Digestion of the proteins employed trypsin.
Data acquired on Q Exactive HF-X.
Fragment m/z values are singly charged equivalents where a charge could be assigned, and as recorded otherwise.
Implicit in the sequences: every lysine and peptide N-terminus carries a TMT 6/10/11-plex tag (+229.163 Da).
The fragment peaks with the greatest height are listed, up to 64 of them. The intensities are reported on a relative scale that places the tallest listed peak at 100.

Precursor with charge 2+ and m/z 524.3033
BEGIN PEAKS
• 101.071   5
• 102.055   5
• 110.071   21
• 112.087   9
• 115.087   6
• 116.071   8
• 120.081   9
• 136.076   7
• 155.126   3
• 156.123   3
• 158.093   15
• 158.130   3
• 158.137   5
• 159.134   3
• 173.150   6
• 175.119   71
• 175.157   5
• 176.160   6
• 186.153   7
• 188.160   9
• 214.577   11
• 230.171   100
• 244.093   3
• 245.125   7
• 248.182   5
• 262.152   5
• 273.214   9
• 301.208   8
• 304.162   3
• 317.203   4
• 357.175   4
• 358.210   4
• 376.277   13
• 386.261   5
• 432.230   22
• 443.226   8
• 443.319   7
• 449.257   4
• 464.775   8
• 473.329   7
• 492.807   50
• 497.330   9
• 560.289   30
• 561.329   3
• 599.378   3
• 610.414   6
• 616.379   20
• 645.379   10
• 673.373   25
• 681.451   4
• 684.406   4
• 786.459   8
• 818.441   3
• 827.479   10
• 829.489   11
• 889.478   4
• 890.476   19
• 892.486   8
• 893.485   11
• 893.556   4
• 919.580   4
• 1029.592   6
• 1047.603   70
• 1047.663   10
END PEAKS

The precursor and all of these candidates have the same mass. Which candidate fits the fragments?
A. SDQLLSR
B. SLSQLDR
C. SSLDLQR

Final answer: A, SDQLLSR. Looking at matched b and y ions, we get 8 for A, 3 for B and 2 for C.

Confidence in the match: very likely
Fragment assignments:
101.071 imm Q
112.087 imm R-NH3
158.093 y1-NH3
175.119 y1
230.171 whole tag
245.125 y2-NH3
262.152 y2
317.203 b1
358.210 y3-NH3
432.230 b2
560.289 b3
616.379 y5
645.379 a4
673.373 b4
786.459 b5
1047.603 p